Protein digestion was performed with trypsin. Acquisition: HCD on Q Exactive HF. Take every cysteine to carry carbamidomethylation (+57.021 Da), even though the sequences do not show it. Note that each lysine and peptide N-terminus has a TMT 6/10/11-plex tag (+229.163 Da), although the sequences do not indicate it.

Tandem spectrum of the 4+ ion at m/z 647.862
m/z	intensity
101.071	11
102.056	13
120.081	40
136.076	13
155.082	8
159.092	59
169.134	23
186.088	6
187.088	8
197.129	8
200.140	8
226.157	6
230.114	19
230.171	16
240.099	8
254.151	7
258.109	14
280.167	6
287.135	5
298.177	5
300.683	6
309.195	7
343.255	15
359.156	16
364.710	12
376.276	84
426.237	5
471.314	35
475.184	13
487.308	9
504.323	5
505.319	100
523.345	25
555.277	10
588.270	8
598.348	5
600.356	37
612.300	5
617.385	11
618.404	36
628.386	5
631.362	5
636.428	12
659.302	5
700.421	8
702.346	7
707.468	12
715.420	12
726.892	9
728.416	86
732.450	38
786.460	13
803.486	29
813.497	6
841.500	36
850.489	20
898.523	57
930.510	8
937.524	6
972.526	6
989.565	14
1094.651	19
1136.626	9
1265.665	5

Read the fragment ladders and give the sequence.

The 4+ precursor ion, m/z 647.862, has neutral mass 2587.419 Da.

Series: y; read from: C-terminus; start: water plus a proton (19.018):
y1 376.276: +357.258 = K(+229.16)
y2 505.319: +129.043 = E
y3 618.404: +113.085 = L/I
y4 732.450: +114.046 = N
y5 803.486: +71.036 = A
y6 989.565: +186.079 = W
y7 1136.626: +147.061 = F
y8 1265.665: +129.039 = E
Between the last y ion and the whole peptide (MH+): 1322.76 = a gap, left open

b-ion ladder, read starting at the N-terminus, from a single proton (1.007):
b1 343.255: +342.248 = L/I with the terminal +229.16
b2 471.314: +128.059 = Q
b3 600.356: +129.042 = E
b4 728.416: +128.060 = Q
b5 841.500: +113.084 = L/I
b6 898.523: +57.023 = G
b8 1094.651: +196.128 = possibly P + V

Given the precursor mass, the b ion at 1094.651 and the y ion at 1265.665 break bonds that are 229.12 apart: possibly Q + T

Reading, N- to C-terminus: LQEQLG[196.128 Da][229.12 Da]EFWANLEK (unresolved stretches are given as masses). Leu and Ile weigh the same, so both are written L.

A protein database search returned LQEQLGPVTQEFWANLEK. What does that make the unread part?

PV weighs 196.121, for the gap of 196.128.
TQ weighs 229.106, for the gap of 229.12.
Peptide mass: 2587.405 Da (calculated).

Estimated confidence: 99%
Matched peaks: 101.071 immonium Q, 102.056 immonium E, 120.081 immonium F, 155.082 int GP, 159.092 immonium W, 169.134 int PV-CO, 186.088 int AN, 197.129 int PV, 230.114 int TQ, 230.171 tag ion, 240.099 int QE-H2O, 254.151 int GPV, 258.109 int QE, 280.167 int PVT-H2O, 298.177 int PVT, 343.255 b1+, 359.156 int TQE, 376.276 y1+, 426.237 int PVTQ, 471.314 b2+, 487.308 y2-H2O+, 505.319 y2+, 555.277 int PVTQE, 600.356 b3+, 618.404 y3+, 700.421 a4+, 702.346 int PVTQEF, 715.420 y4-NH3+, 728.416 b4+, 732.450 y4+, 786.460 y5-NH3+, 803.486 y5+, 841.500 b5+, 898.523 b6+, 989.565 y6+, 1094.651 b8+, 1136.626 y7+, 1265.665 y8+